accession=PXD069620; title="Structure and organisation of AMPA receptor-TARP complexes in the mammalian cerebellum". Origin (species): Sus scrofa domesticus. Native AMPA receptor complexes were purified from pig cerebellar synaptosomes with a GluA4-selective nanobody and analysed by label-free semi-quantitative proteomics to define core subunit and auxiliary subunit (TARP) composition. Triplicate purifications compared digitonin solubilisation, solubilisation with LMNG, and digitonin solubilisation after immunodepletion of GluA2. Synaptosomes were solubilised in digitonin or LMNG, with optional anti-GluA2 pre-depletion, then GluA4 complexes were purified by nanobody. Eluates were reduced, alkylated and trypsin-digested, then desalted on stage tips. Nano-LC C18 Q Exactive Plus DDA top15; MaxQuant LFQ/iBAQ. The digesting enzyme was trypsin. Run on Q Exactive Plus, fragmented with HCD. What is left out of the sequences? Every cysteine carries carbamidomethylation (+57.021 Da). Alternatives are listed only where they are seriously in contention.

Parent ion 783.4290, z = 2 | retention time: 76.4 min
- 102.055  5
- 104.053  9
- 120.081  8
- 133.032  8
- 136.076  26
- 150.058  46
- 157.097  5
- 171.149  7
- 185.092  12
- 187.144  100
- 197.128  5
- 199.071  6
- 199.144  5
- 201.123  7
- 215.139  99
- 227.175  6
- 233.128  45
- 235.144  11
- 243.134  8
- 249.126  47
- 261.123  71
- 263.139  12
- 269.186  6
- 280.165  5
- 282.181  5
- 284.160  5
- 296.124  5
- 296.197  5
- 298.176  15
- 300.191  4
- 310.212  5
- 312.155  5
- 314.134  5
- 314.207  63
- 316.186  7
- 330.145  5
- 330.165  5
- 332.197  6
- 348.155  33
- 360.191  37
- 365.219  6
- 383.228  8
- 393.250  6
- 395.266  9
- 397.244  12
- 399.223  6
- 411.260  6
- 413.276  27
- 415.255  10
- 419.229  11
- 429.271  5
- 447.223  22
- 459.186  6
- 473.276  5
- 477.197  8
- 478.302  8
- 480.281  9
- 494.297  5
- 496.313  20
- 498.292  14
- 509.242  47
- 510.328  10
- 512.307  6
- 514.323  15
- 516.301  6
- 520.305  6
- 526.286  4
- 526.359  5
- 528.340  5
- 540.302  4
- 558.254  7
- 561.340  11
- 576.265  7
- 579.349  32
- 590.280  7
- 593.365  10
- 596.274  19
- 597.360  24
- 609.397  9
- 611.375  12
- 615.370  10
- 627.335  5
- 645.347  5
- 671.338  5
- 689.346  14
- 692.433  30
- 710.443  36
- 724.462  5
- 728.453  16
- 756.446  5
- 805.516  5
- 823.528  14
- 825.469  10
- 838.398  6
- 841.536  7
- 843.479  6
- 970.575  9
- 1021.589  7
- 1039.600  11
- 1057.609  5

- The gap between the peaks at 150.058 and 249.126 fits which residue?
  The gap comes to 99.068. The residue that fits is valine (V), residue mass 99.068.

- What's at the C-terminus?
  Methionine, M.

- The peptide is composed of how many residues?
  Length: 14 residues.

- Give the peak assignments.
  y1 150.058, y2 249.126, y4 509.242, y5 596.274, y7 838.398, b2 215.139, b3 314.207, b4 413.276, b5 514.323, b6 615.370, b7 728.453, b8 841.536, b9 970.575, b10 1057.609, b2-H2O 197.128, b3-H2O 296.197, b4-H2O 395.266, b5-H2O 496.313, b6-H2O 597.360, b7-H2O 710.443, b8-H2O 823.528, b10-H2O 1039.600, a2 187.144, SP-CO internal 157.097, VV-CO internal 171.149, SP internal 185.092, VV internal 199.144, VT internal 201.123, IL internal 227.175, PY-CO internal 233.128, YV-CO internal 235.144, LE internal 243.134, PY internal 261.123, YV internal 263.139, VVT-H2O internal 282.181, ESP-H2O internal 296.124, TTI-H2O internal 298.176, VVT internal 300.191, LES-H2O internal 312.155, ESP internal 314.134, TTI internal 316.186, SPY-H2O internal 330.145, LES internal 330.165, SPY internal 348.155, PYV internal 360.191, VTTI internal 415.255, TTIL internal 429.271, SPYV internal 447.223, ESPY internal 477.197, E immonium 102.055, M immonium 104.053, Y immonium 136.076

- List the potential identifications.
  TIVVTTILESPYVM [near certain]

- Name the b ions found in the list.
  b2, b3, b4, b5, b6, b7, b8, b9 and b10.

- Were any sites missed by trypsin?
  None present.

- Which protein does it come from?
  Glutamate receptor (GRIA3, A0A4X1W0Q9), residues 424 to 437; number of other genes with the same peptide: 12.

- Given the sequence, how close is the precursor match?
  Calculated m/z: 783.4284; error: +0.8 ppm.